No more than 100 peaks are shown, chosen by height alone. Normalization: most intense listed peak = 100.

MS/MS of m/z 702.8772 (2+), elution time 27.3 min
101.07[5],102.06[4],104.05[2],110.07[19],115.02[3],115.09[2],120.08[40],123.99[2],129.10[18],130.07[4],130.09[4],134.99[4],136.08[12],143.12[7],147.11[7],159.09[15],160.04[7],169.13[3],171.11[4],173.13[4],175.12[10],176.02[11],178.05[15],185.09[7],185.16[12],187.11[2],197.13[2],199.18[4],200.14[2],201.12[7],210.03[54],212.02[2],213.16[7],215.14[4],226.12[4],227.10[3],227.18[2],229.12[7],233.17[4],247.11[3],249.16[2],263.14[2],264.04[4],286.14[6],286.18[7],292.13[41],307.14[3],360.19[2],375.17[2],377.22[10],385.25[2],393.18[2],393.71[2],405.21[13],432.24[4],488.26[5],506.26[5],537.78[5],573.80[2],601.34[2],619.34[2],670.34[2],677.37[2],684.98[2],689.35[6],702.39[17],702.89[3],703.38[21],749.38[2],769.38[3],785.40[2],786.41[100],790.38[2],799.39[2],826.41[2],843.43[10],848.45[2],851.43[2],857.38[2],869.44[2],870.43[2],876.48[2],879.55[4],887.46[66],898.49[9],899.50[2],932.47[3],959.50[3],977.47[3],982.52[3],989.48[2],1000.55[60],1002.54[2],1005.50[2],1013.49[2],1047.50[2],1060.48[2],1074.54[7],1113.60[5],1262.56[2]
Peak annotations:
mz,ion
101.07,imm(Q)
102.06,imm(E)
120.08,imm(F)
175.12,y1
197.13,IT-H2O internal
199.18,II-CO internal
215.14,IT internal
227.18,II internal
292.13,b3
377.22,a4
393.71,y7(2+)
405.21,b4
601.34,b6-H2O
619.34,b6
689.35,y6
769.38,y7-NH3
786.41,y7
869.44,y8-H2O
870.43,y8-NH3
887.46,y8
982.52,y9-H2O
989.48,b10
1000.55,y9
Peptide call: SGFIITPGSEQIR
Probability: 99%
Formula: C62H101N17O20
Error: -0.7 ppm
Matched intensity: 47%
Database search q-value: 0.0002
Protein: Aconitate hydratase, mitochondrial (ACA1_053890, L8H690)
Taxon: Acanthamoeba castellanii

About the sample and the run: Origin (species): Acanthamoeba castellanii str. Neff. The sample: strain: Neff; material: purified mature cyst walls. Proteins were subjected to digestion with trypsin.